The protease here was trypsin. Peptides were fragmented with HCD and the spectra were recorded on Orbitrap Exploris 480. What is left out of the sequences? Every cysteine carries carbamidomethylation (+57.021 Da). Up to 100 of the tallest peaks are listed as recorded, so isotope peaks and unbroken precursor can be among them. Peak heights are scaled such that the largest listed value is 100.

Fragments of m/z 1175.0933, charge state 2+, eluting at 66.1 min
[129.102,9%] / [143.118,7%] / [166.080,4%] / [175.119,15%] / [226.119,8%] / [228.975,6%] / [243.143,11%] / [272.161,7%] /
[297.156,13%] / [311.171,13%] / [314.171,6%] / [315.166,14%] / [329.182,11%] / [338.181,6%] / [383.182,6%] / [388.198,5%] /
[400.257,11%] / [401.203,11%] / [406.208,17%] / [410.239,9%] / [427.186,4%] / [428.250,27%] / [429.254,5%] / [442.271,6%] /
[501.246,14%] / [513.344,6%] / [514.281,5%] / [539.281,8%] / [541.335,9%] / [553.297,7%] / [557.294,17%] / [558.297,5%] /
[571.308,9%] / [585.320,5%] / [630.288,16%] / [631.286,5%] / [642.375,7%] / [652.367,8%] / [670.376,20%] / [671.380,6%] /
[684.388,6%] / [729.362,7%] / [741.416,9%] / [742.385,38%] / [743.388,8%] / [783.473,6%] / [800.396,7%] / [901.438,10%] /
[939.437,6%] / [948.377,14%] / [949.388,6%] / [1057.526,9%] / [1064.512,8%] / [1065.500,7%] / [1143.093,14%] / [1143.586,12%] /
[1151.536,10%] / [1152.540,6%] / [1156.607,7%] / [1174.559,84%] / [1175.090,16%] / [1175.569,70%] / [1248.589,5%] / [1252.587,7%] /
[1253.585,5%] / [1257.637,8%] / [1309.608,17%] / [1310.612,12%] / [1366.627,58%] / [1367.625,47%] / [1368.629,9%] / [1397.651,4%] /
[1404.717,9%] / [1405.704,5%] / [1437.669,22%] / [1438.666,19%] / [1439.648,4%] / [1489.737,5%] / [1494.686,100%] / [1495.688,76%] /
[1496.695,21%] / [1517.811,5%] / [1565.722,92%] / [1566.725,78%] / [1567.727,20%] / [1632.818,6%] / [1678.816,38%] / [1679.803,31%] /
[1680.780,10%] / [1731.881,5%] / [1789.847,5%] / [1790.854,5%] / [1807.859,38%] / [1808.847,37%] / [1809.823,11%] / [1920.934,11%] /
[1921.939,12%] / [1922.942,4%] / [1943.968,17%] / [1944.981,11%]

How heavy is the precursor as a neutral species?
The calculation (m/z − 1.00728) × 2 returns 2348.172 Da.

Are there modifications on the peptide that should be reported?
No modification to report.

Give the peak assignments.
y1 (175.119); b2-NH3 (226.119); b2 (243.143); b3-H2O (388.198); b3 (406.208); y6 (742.385); y6 iso1 (743.388); y9 (1057.526); y10 (1156.607); prec++ (1175.090); y11 (1257.637); y12 (1404.717); y13 (1517.811); y14 (1632.818); y15 (1731.881); y17 (1943.968); y17 iso1 (1944.981)

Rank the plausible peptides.
  NKYPDVDIFTVSIDPEINNR [99%]

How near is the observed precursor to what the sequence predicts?
Using the theoretical m/z of 1175.0897, one obtains an error of +3.1 ppm.

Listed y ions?
y1, y6, y9, y10, y11, y12, y13, y14, y15 and y17.

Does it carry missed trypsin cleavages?
n = 1; after K2.